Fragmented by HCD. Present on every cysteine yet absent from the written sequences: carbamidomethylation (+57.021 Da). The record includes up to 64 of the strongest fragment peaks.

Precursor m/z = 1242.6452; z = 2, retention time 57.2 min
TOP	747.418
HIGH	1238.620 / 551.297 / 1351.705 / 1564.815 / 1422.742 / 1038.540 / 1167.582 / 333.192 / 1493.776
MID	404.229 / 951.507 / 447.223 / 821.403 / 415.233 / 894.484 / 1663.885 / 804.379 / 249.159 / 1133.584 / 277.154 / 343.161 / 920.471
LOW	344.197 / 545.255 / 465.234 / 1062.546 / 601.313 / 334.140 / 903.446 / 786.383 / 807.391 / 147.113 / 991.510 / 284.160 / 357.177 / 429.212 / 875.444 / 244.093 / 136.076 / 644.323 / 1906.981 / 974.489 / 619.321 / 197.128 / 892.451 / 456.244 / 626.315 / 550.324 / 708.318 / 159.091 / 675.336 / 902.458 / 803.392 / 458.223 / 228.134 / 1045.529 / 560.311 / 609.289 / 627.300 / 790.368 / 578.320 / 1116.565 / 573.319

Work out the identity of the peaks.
{"136.076": "Imm-Y", "147.113": "y1", "159.091": "Imm-W", "197.128": "internal PV", "228.134": "internal LN", "244.093": "internal NE", "249.159": "a2", "277.154": "b2", "333.192": "y2", "343.161": "internal NEV", "344.197": "internal FPV", "357.177": "internal LNE", "404.229": "y3", "415.233": "internal PVFA", "447.223": "b4-H2O", "456.244": "internal LNEV", "458.223": "internal TLNE", "465.234": "b4", "550.324": "a5", "551.297": "y4", "560.311": "b5-H2O", "578.320": "b5", "601.313": "internal PVFAW", "675.336": "b6-NH3", "747.418": "y6", "803.392": "b7-H2O", "804.379": "b7-NH3", "821.403": "b7", "894.484": "y7", "902.458": "b8-H2O", "903.446": "b8-NH3", "920.471": "b8", "951.507": "y8", "974.489": "b9-NH3", "991.510": "b9", "1038.540": "y9", "1062.546": "b10", "1116.565": "b11-NH3", "1133.584": "b11", "1167.582": "y10", "1238.620": "y11", "1351.705": "y12", "1422.742": "y13", "1493.776": "y14", "1564.815": "y15", "1663.885": "y16", "1906.981": "y18"}

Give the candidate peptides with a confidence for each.
  IYSTLNEVAAALAESGFPVFAWK [0.99]

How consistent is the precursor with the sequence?
The expected m/z is 1242.6441, making the error +0.9 ppm.

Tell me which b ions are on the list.
b2, b4, b5, b7, b8, b9, b10 and b11.

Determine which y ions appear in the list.
y1, y2, y3, y4, y6, y7, y8, y9, y10, y11, y12, y13, y14, y15, y16 and y18.